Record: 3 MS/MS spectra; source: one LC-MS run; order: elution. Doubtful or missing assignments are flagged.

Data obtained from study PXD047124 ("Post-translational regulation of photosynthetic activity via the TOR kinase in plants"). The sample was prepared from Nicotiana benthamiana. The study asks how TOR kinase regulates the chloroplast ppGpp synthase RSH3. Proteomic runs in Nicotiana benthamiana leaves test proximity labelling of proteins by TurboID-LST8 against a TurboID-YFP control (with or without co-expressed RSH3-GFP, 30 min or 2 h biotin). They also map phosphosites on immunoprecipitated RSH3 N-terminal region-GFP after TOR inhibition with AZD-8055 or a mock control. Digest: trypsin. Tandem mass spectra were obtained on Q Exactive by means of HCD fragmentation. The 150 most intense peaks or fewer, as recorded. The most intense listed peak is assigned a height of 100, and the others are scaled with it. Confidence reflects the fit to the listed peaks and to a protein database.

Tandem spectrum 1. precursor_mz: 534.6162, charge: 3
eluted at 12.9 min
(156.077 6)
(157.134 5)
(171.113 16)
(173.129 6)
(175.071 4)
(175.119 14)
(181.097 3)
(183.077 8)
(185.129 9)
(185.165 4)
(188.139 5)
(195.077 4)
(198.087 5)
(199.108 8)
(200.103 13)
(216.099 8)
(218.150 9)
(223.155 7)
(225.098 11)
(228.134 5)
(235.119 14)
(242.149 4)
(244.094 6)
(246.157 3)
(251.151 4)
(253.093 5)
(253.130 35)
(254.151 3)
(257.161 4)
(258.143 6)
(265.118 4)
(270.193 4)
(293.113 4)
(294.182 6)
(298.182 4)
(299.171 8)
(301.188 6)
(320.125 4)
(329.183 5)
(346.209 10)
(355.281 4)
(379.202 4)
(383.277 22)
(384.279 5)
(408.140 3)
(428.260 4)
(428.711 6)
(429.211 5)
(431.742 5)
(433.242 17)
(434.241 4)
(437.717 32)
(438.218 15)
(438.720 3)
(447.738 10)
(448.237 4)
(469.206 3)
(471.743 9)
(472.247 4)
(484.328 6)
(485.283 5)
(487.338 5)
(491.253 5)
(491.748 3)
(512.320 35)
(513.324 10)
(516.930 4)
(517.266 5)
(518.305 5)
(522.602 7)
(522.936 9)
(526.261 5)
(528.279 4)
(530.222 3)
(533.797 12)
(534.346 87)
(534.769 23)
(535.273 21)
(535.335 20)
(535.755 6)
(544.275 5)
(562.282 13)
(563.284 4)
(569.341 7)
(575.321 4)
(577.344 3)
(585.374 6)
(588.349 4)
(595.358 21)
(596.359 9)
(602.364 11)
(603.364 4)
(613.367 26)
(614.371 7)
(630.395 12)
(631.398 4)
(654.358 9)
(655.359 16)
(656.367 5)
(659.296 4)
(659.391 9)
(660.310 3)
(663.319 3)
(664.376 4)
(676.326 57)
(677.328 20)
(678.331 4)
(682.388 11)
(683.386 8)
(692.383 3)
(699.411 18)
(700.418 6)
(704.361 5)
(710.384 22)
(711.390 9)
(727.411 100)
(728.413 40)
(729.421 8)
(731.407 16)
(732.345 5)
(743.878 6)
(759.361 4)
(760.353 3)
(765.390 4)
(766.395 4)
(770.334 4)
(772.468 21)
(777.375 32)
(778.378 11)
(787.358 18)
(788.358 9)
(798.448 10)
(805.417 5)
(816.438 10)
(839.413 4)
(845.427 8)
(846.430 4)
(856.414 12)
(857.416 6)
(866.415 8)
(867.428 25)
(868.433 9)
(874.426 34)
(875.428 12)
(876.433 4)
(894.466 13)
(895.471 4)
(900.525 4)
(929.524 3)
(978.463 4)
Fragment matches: 218.150: y2+ +AK | 346.209: y3+ +Q | 433.242: y4+ +S | 562.282: y5+ +E | 676.326: y6+ +N | 777.375: y7+ +T | 874.426: y8+ +P | 437.717: y8++ | 270.193: b2+ +RL | 383.277: b3+ +L | 512.320: b4+ +E | 613.367: b5+ +T | 727.411: b6+ +N | 329.183: y3-NH3+ | 544.275: y5-H2O+ | 659.296: y6-NH3+ | 759.361: y7-H2O+ | 760.353: y7-NH3+ | 856.414: y8-H2O+ | 428.711: y8-H2O++ | 595.358: b5-H2O+ | 298.182: b5-H2O++ | 710.384: b6-NH3+ | 355.281: a3+ | 484.328: a4+ | 585.374: a5+ | 699.411: a6+ | 528.279: p-H2O+++ | 171.113: int PT-CO | 181.097: int PT-H2O | 198.087: int TN-H2O | 199.108: int PT | 200.103: int QA | 216.099: int TN | 244.094: int NE | 384.279: b3+ 13C | 429.211: y8-H2O++ 13C | 434.241: y4+ 13C | 438.218: y8++ 13C | 438.720: y8++ 13C2 | 513.324: b4+ 13C | 563.284: y5+ 13C | 596.359: b5-H2O+ 13C | 614.371: b5+ 13C | 677.328: y6+ 13C | 678.331: y6+ 13C2 | 700.418: a6+ 13C | 711.390: b6-NH3+ 13C | 728.413: b6+ 13C | 729.421: b6+ 13C2 | 778.378: y7+ 13C | 857.416: y8-H2O+ 13C | 875.428: y8+ 13C | 876.433: y8+ 13C2
Hits:
#1 RLLETNPTNESQAK via the M+1 peak: 99%

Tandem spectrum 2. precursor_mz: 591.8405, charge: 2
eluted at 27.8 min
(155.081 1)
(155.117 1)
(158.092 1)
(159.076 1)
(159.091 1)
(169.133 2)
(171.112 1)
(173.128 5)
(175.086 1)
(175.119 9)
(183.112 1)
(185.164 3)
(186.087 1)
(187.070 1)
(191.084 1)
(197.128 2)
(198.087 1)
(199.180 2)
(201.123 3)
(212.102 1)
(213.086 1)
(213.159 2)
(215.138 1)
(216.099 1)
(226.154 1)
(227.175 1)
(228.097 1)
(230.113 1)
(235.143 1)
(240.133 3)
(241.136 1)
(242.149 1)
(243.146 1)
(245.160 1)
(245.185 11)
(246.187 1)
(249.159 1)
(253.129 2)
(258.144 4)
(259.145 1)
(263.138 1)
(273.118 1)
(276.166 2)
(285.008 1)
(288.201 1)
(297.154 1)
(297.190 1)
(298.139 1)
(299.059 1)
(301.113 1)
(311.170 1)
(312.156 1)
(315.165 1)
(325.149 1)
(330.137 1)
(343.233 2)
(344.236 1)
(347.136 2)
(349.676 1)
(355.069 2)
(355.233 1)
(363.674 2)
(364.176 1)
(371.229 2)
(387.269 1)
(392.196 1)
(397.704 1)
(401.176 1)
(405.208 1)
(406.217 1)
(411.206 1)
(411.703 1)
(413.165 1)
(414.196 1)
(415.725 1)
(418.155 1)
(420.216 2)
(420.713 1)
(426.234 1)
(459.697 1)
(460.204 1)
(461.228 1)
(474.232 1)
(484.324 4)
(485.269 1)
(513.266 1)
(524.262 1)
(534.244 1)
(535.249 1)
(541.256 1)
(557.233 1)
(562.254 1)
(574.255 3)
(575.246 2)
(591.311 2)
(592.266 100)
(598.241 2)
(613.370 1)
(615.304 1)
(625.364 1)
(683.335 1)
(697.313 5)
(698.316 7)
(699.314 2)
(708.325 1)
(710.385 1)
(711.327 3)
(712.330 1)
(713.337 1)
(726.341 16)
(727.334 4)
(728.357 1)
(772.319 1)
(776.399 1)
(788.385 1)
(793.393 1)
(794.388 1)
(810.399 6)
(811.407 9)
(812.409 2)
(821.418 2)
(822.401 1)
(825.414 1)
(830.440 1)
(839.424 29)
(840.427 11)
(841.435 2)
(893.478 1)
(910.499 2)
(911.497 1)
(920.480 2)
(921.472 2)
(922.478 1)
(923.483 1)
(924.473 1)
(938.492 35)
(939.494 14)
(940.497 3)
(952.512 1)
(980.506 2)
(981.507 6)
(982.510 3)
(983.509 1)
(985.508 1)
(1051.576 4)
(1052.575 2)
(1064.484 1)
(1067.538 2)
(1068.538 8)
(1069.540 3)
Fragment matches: 245.185: y2+ +IL | 226.154: b2+ +KP | 297.190: b3+ +A | 426.234: b4+ +E | 541.256: b5+ +D | 726.341: b7+ +GQ | 363.674: b7++ | 839.424: b8+ +L | 420.216: b8++ | 938.492: b9+ +V | 1051.576: b10+ +I | 227.175: y2-H2O+ | 708.325: b7-H2O+ | 821.418: b8-H2O+ | 822.401: b8-NH3+ | 411.206: b8-H2O++ | 411.703: b8-NH3++ | 920.480: b9-H2O+ | 513.266: a5+ | 910.499: a9+ | 158.092: int GQ-CO | 185.164: int LV-CO | 186.087: int GQ | 213.159: int LV | 242.149: int QL | 298.139: int PAE | 301.113: int DGQ | 413.165: int PAED | 414.196: int DGQL | 598.241: int PAEDGQ | 246.187: y2+ 13C | 364.176: b7++ 13C | 840.427: b8+ 13C | 841.435: b8+ 13C2 | 911.497: a9+ 13C | 939.494: b9+ 13C | 940.497: b9+ 13C2 | 1052.575: b10+ 13C
Hits:
#1 KPAEDGQLVIL: 99%

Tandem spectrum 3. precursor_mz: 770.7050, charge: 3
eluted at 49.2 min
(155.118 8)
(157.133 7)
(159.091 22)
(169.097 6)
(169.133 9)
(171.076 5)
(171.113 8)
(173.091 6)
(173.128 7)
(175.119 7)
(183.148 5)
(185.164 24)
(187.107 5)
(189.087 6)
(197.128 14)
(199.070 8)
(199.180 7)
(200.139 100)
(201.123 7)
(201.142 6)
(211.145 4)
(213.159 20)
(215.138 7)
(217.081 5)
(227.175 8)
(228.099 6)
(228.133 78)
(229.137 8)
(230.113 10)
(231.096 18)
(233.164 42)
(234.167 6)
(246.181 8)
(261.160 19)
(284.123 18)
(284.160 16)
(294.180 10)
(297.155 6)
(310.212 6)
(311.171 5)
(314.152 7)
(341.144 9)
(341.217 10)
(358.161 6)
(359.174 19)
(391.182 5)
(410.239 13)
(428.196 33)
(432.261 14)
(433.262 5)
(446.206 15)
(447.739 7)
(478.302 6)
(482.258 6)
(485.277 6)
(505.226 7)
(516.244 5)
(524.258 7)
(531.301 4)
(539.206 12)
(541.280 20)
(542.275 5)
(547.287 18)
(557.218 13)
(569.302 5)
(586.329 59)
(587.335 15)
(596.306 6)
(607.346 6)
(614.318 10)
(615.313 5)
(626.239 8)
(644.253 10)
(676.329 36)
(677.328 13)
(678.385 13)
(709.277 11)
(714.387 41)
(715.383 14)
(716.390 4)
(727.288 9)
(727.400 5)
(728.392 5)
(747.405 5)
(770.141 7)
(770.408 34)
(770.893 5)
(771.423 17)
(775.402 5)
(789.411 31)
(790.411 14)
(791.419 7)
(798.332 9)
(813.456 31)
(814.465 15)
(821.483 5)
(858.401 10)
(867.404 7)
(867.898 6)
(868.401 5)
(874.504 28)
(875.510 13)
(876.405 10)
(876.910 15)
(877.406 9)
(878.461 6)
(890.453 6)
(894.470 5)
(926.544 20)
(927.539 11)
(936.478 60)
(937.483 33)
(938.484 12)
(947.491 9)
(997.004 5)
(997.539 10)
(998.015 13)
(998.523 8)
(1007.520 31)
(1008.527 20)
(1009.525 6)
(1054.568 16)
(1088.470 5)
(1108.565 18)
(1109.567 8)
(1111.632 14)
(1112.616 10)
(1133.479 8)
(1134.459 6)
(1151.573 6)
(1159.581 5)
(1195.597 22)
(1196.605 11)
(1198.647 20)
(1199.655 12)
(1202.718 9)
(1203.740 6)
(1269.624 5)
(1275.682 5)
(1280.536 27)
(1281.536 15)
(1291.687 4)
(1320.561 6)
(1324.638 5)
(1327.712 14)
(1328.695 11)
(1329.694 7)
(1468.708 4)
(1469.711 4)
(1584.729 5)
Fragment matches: 246.181: y2+ +VK | 432.261: y3+ +W | 547.287: y4+ +D | 676.329: y5+ +E | 789.411: y6+ +I | 936.478: y7+ +F | 1007.520: y8+ +A | 1108.565: y9+ +T | 1195.597: y10+ +S | 1324.638: y11+ +E | 876.405: y16++ | 228.133: b2+ +[+57.0215]-GL | 359.174: b3+ +M | 446.206: b4+ +S | 867.404: y16-H2O++ | 428.196: b4-H2O+ | 541.280: b5-H2O+ | 200.139: a2+ | 284.123: int PAD | 341.144: int PADG | 358.161: int IED | 505.226: int FIED | 557.218: int PADGSE | 159.091: imm W | 201.142: a2+ 13C | 229.137: b2+ 13C | 433.262: y3+ 13C | 677.328: y5+ 13C | 790.411: y6+ 13C | 791.419: y6+ 13C2 | 867.898: y16-H2O++ 13C | 868.401: y16-H2O++ 13C2 | 876.910: y16++ 13C | 877.406: y16++ 13C2 | 937.483: y7+ 13C | 938.484: y7+ 13C2 | 1008.527: y8+ 13C | 1009.525: y8+ 13C2 | 1109.567: y9+ 13C | 1196.605: y10+ 13C
Hits:
#1 [+57.0215]-GLMSLPADGSESTAFIEDWVK: 75%